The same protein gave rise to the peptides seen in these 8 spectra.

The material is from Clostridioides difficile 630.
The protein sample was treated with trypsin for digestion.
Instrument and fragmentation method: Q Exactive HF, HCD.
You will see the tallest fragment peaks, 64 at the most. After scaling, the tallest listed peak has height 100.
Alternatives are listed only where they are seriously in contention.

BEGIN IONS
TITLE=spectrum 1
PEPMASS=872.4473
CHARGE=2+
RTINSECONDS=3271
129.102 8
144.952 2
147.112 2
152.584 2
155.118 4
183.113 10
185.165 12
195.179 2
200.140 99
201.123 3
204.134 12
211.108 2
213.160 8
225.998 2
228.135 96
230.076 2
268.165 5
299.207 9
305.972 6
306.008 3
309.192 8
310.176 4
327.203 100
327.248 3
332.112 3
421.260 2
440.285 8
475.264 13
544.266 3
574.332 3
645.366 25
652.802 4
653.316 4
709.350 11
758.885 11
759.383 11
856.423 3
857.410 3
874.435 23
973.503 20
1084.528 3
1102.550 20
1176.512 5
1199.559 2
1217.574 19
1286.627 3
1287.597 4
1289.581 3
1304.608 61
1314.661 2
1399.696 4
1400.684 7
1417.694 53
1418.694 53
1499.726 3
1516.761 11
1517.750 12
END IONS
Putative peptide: NLVLSDEVNDAVRDGK
Confidence: 99%
Assigned peaks:
327.20  b_3
200.14  a_2
228.14  b_2
1304.61  y_12
1418.69  y_13 isotope
1417.69  y_13
645.37  y_6
874.44  y_8
1102.55  y_10
973.50  y_9
1217.57  y_11
475.26  y_4
185.17  internal-LV-CO
204.13  y_2
1516.76  y_14
759.38  y_14++ isotope
709.35  y_13++
758.89  y_14++
183.11  internal-LS-H2O
299.21  a_3
129.10  y_1-H2O
309.19  b_3-H2O
213.16  internal-LV
440.29  b_4
1399.70  y_13-H2O
310.18  b_3-NH3
652.80  y_12++
857.41  y_8-NH3
1084.53  y_10-H2O
1499.73  y_14-NH3
332.11  internal-SDE
574.33  y_5
201.12  internal-LS
856.42  y_8-H2O
1199.56  y_11-H2O
230.08  internal-ND
147.11  y_1
211.11  b_2-NH3

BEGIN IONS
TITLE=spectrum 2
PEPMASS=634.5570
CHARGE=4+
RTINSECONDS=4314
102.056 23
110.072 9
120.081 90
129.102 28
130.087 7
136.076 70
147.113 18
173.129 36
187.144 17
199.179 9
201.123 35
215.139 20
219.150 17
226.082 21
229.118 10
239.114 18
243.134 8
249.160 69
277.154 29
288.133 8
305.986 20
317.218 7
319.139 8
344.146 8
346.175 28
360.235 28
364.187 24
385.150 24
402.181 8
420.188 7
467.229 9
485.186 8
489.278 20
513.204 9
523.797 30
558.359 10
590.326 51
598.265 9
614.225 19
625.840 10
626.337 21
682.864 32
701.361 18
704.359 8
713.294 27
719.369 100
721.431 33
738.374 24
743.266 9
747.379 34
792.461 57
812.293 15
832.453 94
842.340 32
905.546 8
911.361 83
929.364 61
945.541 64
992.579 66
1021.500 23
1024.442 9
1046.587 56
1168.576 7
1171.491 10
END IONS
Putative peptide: VETHMDESIENGFTLIETEGRK
Confidence: 99%
Assigned peaks:
719.37  y_6
832.45  y_7
120.08  immonium F
911.36  b_8-H2O
945.54  y_8
929.36  b_8
1046.59  y_9
590.33  y_5
201.12  a_2
747.38  y_13++
842.34  b_7
682.86  y_12++
523.80  y_9++
129.10  y_1-H2O
360.24  y_3
713.29  b_6
738.37  y_13-H2O++
102.06  immonium E
215.14  internal-TL
489.28  y_4
239.11  internal-TH
701.36  y_6-H2O
147.11  y_1
187.14  internal-TL-CO
625.84  y_11++
229.12  b_2
1171.49  b_10
1024.44  b_9-H2O
467.23  b_4
598.27  b_5
110.07  immonium H
319.14  internal-NGF
243.13  internal-IE
130.09  y_1-NH3
420.19  internal-NGFT

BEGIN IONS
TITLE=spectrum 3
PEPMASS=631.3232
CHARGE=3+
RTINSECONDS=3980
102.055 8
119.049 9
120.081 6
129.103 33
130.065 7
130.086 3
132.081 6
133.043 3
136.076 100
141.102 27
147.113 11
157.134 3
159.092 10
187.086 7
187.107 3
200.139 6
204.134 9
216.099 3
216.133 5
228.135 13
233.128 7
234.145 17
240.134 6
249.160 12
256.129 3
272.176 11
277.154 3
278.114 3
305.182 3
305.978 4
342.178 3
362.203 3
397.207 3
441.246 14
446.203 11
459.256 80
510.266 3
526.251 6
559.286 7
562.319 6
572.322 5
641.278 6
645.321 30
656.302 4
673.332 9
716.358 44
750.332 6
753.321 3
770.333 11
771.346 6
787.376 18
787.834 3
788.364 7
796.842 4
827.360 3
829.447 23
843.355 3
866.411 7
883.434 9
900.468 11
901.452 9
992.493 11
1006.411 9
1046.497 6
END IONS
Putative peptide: INNPAYNIYIAGEPGTGK
Confidence: 99%
Assigned peaks:
136.08  immonium Y
459.26  y_5
716.36  y_8
129.10  y_1-H2O
645.32  y_7
829.45  y_9
787.38  b_7
441.25  y_5-H2O
228.14  b_2
249.16  internal-IY-CO
147.11  y_1
446.20  internal-NPAY
900.47  b_8
673.33  b_6
204.13  y_2
883.43  b_8-NH3
102.06  immonium E
559.29  internal-PAYNI
200.14  a_2
1046.50  b_9-NH3
656.30  b_6-NH3
510.27  b_5
216.10  internal-GTG
342.18  b_3
130.09  y_1-NH3
277.15  internal-IY
256.13  internal-PGT
362.20  y_4
187.11  y_2-NH3
305.18  y_3
278.11  internal-YN

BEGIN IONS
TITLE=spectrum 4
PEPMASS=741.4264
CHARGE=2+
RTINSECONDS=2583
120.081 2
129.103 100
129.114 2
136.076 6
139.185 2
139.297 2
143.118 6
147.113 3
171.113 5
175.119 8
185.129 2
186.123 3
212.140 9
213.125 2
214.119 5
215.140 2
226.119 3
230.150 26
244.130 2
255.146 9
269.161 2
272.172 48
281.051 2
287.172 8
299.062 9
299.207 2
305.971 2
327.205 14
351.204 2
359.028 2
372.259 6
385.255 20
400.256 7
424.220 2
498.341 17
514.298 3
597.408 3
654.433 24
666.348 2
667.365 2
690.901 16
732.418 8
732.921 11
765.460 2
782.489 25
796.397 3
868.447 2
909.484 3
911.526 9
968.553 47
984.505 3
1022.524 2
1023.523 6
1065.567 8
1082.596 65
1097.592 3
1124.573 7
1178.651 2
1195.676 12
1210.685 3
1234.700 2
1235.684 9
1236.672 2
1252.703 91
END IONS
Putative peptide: TKGLNGEQGVIIPR
Confidence: 99%
Assigned peaks:
1252.70  y_12
1082.60  y_10
272.17  y_2
968.55  y_9
230.15  b_2
782.49  y_7
654.43  y_6
385.26  y_3
498.34  y_4
690.90  y_13++
1195.68  y_11
732.92  precursor-H2O++ isotope
255.15  y_2-NH3
212.14  b_2-H2O
911.53  y_8
1235.68  y_12-NH3
175.12  y_1
732.42  precursor-H2O++
287.17  b_3
1065.57  y_10-NH3
400.26  b_4
143.12  internal-GL-CO
372.26  a_4
171.11  internal-GL
1097.59  b_11
597.41  y_5
186.12  internal-KG
1210.69  b_12
984.51  b_10
514.30  b_5
269.16  b_3-H2O
129.11  immonium R
299.21  internal-KGL
765.46  y_7-NH3
1178.65  y_11-NH3
1234.70  y_12-H2O
213.13  b_2-NH3

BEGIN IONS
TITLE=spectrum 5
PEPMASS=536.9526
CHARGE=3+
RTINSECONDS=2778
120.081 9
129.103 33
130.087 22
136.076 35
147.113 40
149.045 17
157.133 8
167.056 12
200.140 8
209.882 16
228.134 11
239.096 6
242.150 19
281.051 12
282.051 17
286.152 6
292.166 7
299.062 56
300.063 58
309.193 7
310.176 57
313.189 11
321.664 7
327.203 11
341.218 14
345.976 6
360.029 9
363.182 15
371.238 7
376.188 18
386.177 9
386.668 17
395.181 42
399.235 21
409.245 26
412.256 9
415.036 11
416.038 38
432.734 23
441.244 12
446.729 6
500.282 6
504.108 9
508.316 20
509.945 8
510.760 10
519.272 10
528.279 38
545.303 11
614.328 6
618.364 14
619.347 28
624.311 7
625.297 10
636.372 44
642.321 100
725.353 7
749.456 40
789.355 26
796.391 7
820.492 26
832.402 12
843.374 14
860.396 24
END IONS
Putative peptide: RELENM[Oxidation]AIQVVYK
Confidence: 99%
Assigned peaks:
642.32  b_5
310.18  y_2
636.37  y_5
395.18  b_6++
749.46  y_6
147.11  y_1
528.28  b_4
136.08  immonium Y
129.10  y_1-H2O
619.35  y_5-NH3
820.49  y_7
409.25  y_3
789.36  b_6
860.40  b_7
130.09  y_1-NH3
399.24  b_3
508.32  y_4
242.15  internal-IQ
386.67  b_6-NH3++
341.22  internal-IQV
843.37  b_7-NH3
832.40  a_7
327.20  internal-QVV
313.19  internal-AIQ
228.13  internal-QV
625.30  b_5-NH3
412.26  internal-AIQV
386.18  b_6-H2O++
200.14  internal-QV-CO
321.66  b_5++
624.31  b_5-H2O
371.24  a_3
725.35  b_6-CH4SO
292.17  y_2-H2O
796.39  b_7-CH4SO
614.33  a_5
286.15  b_2
500.28  a_4

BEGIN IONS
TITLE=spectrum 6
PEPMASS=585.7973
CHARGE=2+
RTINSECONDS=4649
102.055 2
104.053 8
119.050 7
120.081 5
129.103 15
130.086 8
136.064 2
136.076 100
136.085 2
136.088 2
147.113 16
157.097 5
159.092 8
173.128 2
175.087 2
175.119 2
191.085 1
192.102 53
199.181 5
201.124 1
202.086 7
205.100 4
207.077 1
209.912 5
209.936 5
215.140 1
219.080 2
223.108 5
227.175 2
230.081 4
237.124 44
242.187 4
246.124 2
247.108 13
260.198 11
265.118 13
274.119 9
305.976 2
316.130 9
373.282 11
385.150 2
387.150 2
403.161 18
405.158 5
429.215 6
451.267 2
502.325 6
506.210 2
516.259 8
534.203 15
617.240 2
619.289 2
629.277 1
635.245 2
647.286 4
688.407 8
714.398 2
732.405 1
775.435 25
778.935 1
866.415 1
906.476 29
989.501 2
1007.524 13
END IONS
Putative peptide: YTMSWEILK
Confidence: 99%
Assigned peaks:
136.08  immonium Y
237.12  a_2
906.48  y_7
775.44  y_6
403.16  internal-SWE
147.11  y_1
129.10  y_1-H2O
534.20  internal-MSWE
1007.52  y_8
247.11  b_2-H2O
265.12  b_2
373.28  y_3
260.20  y_2
316.13  internal-WE
274.12  internal-SW
104.05  immonium M
130.09  y_1-NH3
688.41  y_5
159.09  immonium W
502.33  y_4
429.22  internal-WEI
199.18  internal-IL-CO
405.16  internal-MSW
242.19  y_2-H2O
219.08  internal-MS
246.12  internal-SW-CO
227.18  internal-IL
387.15  internal-MSW-H2O
506.21  internal-TMSW
385.15  internal-SWE-H2O
102.06  immonium E
191.09  internal-MS-CO

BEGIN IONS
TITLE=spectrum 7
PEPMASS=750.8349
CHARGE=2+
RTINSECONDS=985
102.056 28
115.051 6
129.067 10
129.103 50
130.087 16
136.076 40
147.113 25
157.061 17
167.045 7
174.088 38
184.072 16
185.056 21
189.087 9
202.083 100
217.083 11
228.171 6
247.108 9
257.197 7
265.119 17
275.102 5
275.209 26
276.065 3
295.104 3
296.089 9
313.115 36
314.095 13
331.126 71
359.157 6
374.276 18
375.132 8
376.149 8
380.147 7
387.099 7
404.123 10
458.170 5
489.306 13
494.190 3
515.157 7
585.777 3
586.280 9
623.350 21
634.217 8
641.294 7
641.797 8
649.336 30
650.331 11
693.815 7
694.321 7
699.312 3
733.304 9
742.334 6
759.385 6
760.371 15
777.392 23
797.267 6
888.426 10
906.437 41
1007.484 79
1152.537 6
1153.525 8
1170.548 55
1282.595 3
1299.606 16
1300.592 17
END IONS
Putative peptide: NSEYTEQC[Carbamidomethyl]DVKK
Confidence: 99%
Assigned peaks:
202.08  b_2
1007.48  y_8
331.13  b_3
1170.55  y_9
129.10  y_1-H2O
906.44  y_7
136.08  immonium Y
174.09  a_2
313.12  b_3-H2O
649.34  y_5
102.06  immonium E
275.21  y_2
147.11  y_1
777.39  y_6
185.06  b_2-NH3
374.28  y_3
265.12  internal-YT
130.09  y_1-NH3
184.07  b_2-H2O
760.37  y_6-NH3
489.31  y_4
314.10  b_3-NH3
217.08  internal-SE
404.12  internal-QC[Carbamidomethyl]D
888.43  y_7-H2O
247.11  internal-YT-H2O
189.09  internal-SE-CO
375.13  internal-C[Carbamidomethyl]DV
1153.53  y_9-NH3
641.80  y_10-H2O++ isotope
641.29  y_10-H2O++
257.20  y_2-H2O
694.32  y_11++ isotope
693.82  y_11++
380.15  internal-SEY
1152.54  y_9-H2O
228.17  internal-VK
759.39  y_6-H2O
359.16  internal-TEQ
276.07  internal-C[Carbamidomethyl]D
494.19  b_4
585.78  y_9++

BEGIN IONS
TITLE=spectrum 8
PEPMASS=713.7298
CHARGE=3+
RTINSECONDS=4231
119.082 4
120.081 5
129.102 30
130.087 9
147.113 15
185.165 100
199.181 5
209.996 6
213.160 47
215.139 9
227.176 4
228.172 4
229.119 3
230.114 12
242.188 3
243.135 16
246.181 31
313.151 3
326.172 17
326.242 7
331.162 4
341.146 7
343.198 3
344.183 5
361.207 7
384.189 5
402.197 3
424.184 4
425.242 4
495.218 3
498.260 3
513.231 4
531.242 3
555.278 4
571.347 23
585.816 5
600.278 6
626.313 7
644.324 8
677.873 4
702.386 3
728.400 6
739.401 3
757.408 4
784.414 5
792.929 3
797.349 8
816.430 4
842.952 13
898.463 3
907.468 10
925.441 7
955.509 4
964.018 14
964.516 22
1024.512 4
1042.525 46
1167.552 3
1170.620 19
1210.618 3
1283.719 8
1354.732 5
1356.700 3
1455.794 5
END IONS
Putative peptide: VILETQTAIKPENMPLDVK
Confidence: 99%
Assigned peaks:
185.17  a_2
213.16  b_2
1042.53  y_9
246.18  y_2
129.10  y_1-H2O
571.35  y_5
964.52  y_17++ isotope
1170.62  y_10
326.17  internal-PLD
243.14  internal-LE
147.11  y_1
964.02  y_17++
842.95  y_15++
230.11  internal-TQ
907.47  y_16++
130.09  y_1-NH3
215.14  internal-LE-CO
1283.72  y_11
326.24  b_3
341.15  internal-PEN
361.21  y_3
728.40  y_13++
1354.73  y_12
585.82  y_10++
199.18  internal-IL-CO
344.18  y_3-NH3
1455.79  y_13
331.16  internal-TQT
425.24  internal-PLDV
227.18  internal-IL
955.51  y_17-NH3++
228.17  y_2-H2O
816.43  y_7
677.87  y_12++
1024.51  y_9-H2O
313.15  internal-TQT-H2O
402.20  internal-TQTA
242.19  internal-IK
702.39  y_6
898.46  y_16-H2O++
343.20  y_3-H2O
229.12  internal-LD

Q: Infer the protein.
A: endopeptidase La (CD630_05640, Q189A7).

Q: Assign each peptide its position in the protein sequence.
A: INNPAYNIYIAGEPGTGK (31-48), RELENMAIQVVYK (182-194), YTMSWEILK (345-353), VILETQTAIKPENMPLDVK (361-379), NSEYTEQCDVKK (483-494), VETHMDESIENGFTLIETEGRK (506-527), TKGLNGEQGVIIPR (668-681), NLVLSDEVNDAVRDGK (686-701).

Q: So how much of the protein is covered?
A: Of the 745 residues in the protein, the peptides cover 123, or 17%.